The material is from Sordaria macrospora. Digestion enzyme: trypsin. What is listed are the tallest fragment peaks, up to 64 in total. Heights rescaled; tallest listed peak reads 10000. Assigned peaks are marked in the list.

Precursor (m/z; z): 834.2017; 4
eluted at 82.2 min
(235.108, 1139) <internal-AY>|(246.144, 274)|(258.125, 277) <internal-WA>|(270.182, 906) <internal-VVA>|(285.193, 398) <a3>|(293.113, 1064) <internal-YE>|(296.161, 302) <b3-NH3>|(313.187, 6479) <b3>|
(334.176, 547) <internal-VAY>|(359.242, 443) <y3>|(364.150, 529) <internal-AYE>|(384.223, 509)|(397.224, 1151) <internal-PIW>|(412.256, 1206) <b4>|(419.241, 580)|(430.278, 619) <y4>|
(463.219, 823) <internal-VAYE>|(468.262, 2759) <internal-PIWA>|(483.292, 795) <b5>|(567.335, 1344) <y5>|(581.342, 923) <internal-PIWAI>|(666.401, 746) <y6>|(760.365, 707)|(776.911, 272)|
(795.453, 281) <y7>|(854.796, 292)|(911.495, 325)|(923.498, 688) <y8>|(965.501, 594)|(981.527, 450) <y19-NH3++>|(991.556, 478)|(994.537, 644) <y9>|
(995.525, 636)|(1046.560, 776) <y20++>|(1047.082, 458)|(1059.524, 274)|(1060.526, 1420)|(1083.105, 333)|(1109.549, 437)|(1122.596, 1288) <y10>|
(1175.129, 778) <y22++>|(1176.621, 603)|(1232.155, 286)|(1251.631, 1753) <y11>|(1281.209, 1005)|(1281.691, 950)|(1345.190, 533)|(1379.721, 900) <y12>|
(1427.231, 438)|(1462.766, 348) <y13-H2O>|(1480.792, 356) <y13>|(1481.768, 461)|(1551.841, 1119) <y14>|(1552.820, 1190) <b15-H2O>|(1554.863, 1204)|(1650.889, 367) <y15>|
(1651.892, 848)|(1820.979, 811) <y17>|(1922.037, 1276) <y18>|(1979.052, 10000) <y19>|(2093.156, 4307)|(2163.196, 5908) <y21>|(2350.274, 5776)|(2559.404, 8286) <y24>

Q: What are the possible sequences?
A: NVVVAYEPIWAIGTGLVATKEQAQEVHAAIR
Confidence: high

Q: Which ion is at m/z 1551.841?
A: The peak at m/z 1551.841 is y14: the last 14 residues (ATKEQAQEVHAAIR), charge 1+.

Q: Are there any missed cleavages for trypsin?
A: 1, after K20.

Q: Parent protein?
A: Triosephosphate isomerase (SMACR_02004, A0A8S8ZJU5), residues 161 to 191.